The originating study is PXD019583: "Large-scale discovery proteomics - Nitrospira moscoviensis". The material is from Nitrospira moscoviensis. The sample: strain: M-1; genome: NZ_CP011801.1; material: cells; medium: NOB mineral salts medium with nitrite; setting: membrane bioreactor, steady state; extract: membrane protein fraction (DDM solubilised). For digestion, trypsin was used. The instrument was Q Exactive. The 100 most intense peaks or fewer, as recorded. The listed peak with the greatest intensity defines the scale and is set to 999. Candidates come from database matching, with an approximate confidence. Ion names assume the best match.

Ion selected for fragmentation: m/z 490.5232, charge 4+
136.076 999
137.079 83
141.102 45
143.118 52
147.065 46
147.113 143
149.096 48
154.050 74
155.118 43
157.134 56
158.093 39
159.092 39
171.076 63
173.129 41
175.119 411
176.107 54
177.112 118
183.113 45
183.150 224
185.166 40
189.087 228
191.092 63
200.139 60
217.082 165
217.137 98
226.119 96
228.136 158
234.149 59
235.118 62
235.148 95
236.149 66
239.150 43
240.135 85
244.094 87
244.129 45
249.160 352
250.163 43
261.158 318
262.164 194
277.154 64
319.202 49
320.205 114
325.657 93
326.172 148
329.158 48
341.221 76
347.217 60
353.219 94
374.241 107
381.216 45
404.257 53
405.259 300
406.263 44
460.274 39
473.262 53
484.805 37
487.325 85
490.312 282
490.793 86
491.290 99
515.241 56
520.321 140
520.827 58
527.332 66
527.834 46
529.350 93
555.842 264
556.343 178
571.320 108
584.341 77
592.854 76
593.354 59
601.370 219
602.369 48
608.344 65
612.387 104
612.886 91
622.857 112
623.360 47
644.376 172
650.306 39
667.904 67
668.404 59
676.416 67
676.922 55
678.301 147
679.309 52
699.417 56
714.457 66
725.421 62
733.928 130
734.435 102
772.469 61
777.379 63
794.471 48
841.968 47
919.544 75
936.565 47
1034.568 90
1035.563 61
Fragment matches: 175.119 y1; 571.320 y5; 699.417 y6; 484.805 y8^2; 520.321 y9^2; 347.217 y9^3; 555.842 y10^2; 612.387 y11^2; 676.416 y12^2; 733.928 y13^2; 841.968 y15^2; 277.154 b2; 158.093 y1-NH3; 667.904 y12-NH3^2; 725.421 y13-NH3^2; 249.160 a2; 136.076 imm Y; 137.079 imm Y M+1; 250.163 a2 M+1; 520.827 y9^2 M+1; 556.343 y10^2 M+1; 612.886 y11^2 M+1; 668.404 y12-NH3^2 M+1; 676.922 y12^2 M+1; 734.435 y13^2 M+1
Proposed peptide: YLSEDQLAALRKPALDR
Confidence: 99%
Molecular formula: C86H143N25O27
Error: +2.6 ppm
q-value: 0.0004